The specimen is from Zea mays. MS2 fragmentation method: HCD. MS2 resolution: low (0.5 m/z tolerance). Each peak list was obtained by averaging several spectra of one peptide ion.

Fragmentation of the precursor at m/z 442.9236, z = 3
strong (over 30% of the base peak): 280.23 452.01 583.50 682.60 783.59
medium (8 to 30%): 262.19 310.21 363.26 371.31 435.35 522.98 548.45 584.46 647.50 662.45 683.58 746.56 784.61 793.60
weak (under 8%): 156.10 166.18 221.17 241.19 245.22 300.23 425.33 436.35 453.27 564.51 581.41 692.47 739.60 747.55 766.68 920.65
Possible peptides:
#1 SIAAHTVVLLM[+15.9949]R - fairly confident
Intensity explained: 18%; Backbone bonds with an ion: 4 of 11; Residues the ladder does not order: S1-T6, L10-R12
Annotation:
- 435.35: y3
- 436.35: y3 M+1
- 548.45: y4
- 581.41: b6
- 647.50: y5
- 662.45: b7-H2O
- 746.56: y6
- 747.55: y6 M+1